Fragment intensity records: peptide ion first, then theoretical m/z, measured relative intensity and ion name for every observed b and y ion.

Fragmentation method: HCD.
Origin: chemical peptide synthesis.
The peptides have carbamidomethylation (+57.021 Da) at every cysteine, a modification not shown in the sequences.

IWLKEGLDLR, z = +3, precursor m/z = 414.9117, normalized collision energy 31
175.119; I=12 y1
271.178; I=2 b4(2+)
288.203; I=100 y2
300.171; I=12 b2
403.230; I=10 y3
415.740; I=29 y7(2+)
472.282; I=14 y8(2+)
516.314; I=4 y4
565.322; I=11 y9(2+)
573.336; I=38 y5
702.378; I=81 y6
830.473; I=49 y7
943.557; I=14 y8
955.525; I=1 b8

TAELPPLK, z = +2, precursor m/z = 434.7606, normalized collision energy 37
147.113; I=11 y1
173.092; I=38 b2
227.655; I=2 y4(2+)
260.197; I=5 y2
302.135; I=9 b3
357.250; I=29 y3
454.302; I=100 y4
567.386; I=7 y5
696.429; I=4 y6
767.466; I=3 y7

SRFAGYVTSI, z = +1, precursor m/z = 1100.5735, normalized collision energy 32
219.134; I=26 y2
244.140; I=95 b2
320.182; I=23 y3
391.209; I=64 b3
462.246; I=36 b4
519.267; I=41 b5
682.331; I=56 b6
781.399; I=59 b7
857.440; I=15 y8
882.447; I=38 b8
969.479; I=100 b9
1013.541; I=21 y9